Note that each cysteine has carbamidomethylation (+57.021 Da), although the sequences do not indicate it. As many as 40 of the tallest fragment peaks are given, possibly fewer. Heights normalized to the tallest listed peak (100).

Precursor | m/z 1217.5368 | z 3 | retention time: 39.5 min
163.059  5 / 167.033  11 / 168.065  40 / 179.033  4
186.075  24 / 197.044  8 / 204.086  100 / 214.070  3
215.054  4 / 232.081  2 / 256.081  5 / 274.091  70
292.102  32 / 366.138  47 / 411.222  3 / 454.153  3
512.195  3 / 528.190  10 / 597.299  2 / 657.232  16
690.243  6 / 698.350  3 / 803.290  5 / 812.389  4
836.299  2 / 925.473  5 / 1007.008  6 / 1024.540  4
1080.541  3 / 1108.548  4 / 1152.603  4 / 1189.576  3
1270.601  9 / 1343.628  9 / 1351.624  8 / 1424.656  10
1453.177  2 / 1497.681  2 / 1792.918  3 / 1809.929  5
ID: LNDTTLQVLNTWYTK plus an N-glycan near 1841 Da; its composition is open (prob. 0.90)
Precursor neutral mass: 3649.589 Da
Fragment annotation: 411.222 is y3, 597.299 is y4, 698.350 is y5, 812.389 is y6, 925.473 is y7, 1024.540 is y8, 1152.603 is y9, 168.065 is ox HexNAc-2H2O, 186.075 is ox HexNAc-H2O, 204.086 is ox HexNAc, 274.091 is ox NeuAc-H2O, 292.102 is ox NeuAc, 366.138 is ox HexHexNAc, 512.195 is ox HexHexNAcFuc, 528.190 is ox Hex2HexNAc, 657.232 is ox HexHexNAcNeuAc, 1007.008 is Y1^2, 1108.548 is Y2^2, 1189.576 is Y3^2, 1270.601 is Y4^2, 1351.624 is Y5^2, 1809.929 is Y0

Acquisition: Protein cleavage by trypsin. MS/MS fragmentation: HCD.